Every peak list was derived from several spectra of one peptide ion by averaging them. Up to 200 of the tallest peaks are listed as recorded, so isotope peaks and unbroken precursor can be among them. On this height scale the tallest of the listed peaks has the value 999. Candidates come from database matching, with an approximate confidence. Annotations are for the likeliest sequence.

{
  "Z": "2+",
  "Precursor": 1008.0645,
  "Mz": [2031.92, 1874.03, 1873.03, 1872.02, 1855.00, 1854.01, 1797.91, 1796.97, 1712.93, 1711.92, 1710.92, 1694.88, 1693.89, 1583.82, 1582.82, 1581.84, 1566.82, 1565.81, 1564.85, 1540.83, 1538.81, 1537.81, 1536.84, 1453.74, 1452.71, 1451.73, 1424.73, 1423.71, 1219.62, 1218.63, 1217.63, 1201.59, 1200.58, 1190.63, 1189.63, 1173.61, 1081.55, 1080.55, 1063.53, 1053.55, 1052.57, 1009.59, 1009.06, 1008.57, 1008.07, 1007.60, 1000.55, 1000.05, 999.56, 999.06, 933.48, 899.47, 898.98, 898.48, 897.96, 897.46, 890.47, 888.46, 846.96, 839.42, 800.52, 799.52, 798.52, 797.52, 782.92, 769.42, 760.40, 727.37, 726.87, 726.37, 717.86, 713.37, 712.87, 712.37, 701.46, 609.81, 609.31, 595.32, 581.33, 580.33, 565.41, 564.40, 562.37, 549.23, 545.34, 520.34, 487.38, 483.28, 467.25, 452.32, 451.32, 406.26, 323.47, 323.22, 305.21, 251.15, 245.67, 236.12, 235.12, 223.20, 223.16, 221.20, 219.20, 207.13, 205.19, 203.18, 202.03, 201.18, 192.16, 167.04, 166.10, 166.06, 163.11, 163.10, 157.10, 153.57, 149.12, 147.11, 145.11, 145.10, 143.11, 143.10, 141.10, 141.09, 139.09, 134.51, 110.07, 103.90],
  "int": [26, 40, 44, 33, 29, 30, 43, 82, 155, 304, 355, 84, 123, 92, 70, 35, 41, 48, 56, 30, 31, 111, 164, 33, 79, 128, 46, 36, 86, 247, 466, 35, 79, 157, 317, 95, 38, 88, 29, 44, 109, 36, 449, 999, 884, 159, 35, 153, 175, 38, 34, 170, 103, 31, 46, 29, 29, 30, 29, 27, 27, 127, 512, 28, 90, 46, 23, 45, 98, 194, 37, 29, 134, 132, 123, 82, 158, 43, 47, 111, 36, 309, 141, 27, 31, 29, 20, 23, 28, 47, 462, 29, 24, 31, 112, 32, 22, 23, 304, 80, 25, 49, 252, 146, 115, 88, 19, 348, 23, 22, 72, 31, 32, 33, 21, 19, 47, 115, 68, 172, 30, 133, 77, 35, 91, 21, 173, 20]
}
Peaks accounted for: 110.07 [imm(H)], 305.21 [intact tag], 406.26 [b1], 451.32 [y1], 452.32 [y1 13C], 467.25 [b5++], 545.34 [b2-NH3], 562.37 [b2], 564.40 [y2], 565.41 [y2 13C], 609.31 [b7++], 609.81 [b7++ 13C], 701.46 [y3], 717.86 [b9-NH3++], 726.37 [b9++], 726.87 [b9++ 13C], 727.37 [b9++ 13C2], 782.92 [b10++], 798.52 [y4], 799.52 [y4 13C], 800.52 [y4 13C2], 933.48 [b5], 999.06 [parent-H2O++], 999.56 [parent-NH3++], 1000.05 [parent-NH3++ 13C], 1000.55 [parent-NH3++ 13C2], 1008.07 [parent++], 1008.57 [parent++ 13C], 1009.06 [parent++ 13C2], 1052.57 [a6], 1063.53 [b6-NH3], 1080.55 [b6], 1081.55 [b6 13C], 1189.63 [a7], 1190.63 [a7 13C], 1200.58 [b7-NH3], 1201.59 [b7-NH3 13C], 1217.63 [b7], 1218.63 [b7 13C], 1219.62 [b7 13C2], 1451.73 [b9], 1452.71 [b9 13C], 1453.74 [y9], 1564.85 [b10]
Leading candidate: (+304.21)-TRPC(+57.02)NFHPHLK(+304.21)
Confidence: 0.99
Mods: an iTRAQ 8-plex tag on the N-terminus, carbamidomethylation on C4 and an iTRAQ 8-plex tag on K11
Matched intensity: 55%
Backbone bonds with an ion: 8 of 10
Protein match: Molybdenum cofactor biosynthesis protein B (moaB, P0AEZ9)
Protein positions: 159-169
Order not shown by the fragments: P3-N5

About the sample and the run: The sample under study is from Escherichia coli. Dissociation method: HCD.